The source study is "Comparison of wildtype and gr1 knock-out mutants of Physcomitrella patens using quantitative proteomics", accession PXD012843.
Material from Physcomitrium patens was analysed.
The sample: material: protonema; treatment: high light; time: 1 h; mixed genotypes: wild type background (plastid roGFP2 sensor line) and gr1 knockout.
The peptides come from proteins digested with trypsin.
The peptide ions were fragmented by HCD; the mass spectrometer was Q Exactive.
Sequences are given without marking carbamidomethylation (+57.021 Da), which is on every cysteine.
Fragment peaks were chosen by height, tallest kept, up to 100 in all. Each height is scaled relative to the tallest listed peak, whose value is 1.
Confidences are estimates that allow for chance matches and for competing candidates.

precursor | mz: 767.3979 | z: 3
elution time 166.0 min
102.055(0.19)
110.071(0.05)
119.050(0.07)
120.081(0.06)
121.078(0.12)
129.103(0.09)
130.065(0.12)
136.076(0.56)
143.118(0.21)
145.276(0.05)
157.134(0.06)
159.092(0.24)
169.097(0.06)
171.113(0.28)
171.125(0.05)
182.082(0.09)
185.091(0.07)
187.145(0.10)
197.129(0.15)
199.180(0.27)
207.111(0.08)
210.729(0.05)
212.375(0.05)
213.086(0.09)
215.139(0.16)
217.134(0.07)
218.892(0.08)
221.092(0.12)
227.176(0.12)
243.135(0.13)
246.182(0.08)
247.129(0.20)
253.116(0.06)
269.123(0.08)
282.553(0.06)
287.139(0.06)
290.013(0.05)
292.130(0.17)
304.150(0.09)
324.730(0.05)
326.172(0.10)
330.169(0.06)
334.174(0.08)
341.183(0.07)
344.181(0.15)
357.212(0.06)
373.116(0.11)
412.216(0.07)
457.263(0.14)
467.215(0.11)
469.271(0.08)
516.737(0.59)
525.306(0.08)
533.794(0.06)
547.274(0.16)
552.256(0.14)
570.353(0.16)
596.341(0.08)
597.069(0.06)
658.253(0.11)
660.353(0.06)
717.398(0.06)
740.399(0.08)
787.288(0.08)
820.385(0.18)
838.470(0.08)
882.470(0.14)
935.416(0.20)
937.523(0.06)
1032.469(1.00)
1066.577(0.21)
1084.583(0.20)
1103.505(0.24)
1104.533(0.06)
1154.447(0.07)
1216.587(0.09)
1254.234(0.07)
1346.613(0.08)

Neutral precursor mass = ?
Mass (neutral) 2299.172 Da, computed as (m/z − 1.00728) × 3.

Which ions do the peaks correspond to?
  246.182 y2 +VK
  547.274 y5 +GDE
  660.353 y6 +I
  820.385 y7 +C
  935.416 y8 +D
  1032.469 y9 +P
  516.737 y9(2+)
  1103.505 y10 +A
  552.256 y10(2+)
  1216.587 y11 +L
  215.139 b2 +LT
  344.181 b3 +E
  457.263 b4 +L
  570.353 b5 +L
  1084.583 b10
  129.103 y1-H2O
  357.212 y3-H2O
  197.129 b2-H2O
  326.172 b3-H2O
  838.470 b8-H2O
  1066.577 b10-H2O
  187.145 a2
  143.118 internal LG-CO
  169.097 internal AP
  171.113 internal LG
  185.091 internal PD-CO
  199.180 internal LL-CO
  213.086 internal PD
  227.176 internal LL
  243.135 internal EL
  330.169 internal TVE
  373.116 internal PDC
  658.253 internal PDCIGD
  102.055 Imm-E

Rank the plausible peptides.
LTELLGQTVELAPDCIGDEVK (near certain)